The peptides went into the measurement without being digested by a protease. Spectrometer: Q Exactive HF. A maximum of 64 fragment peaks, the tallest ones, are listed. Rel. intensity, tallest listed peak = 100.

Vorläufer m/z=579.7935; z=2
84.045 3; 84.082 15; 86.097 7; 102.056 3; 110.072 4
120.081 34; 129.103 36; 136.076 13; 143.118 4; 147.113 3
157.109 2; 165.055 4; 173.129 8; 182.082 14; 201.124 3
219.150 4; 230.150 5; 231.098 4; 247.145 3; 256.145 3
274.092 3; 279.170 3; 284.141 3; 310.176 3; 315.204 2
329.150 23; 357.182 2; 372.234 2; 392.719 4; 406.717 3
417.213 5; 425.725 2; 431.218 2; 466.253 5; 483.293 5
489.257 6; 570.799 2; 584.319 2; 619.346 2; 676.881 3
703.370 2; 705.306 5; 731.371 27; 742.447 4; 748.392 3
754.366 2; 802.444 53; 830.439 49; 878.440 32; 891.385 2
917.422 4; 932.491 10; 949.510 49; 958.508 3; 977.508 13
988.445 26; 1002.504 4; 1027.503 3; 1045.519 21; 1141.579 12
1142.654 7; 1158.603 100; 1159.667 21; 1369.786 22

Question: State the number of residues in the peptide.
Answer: Residues: 9.

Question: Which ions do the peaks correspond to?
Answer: 182.08 y1 +Y, 329.15 y2 +F, 372.23 b3 +RSK, 731.37 b6 +ETE, 830.44 b7 +V, 977.51 b8 +F, 489.26 b8++, 584.32 b5-H2O, 357.18 b6-H2O++, 406.72 b7-H2O++, 802.44 a7, 949.51 a8, 84.05 imm(E-H2O), 84.08 imm(K-NH3), 102.06 imm(E), 120.08 imm(F), 136.08 imm(Y)

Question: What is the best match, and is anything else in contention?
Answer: RSKETEVFY
How sure: 99%
Other contenders: -

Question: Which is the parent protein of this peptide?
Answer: Endothelial PAS domain-containing protein 1 (EPAS1, Q99814), residues 27 to 35.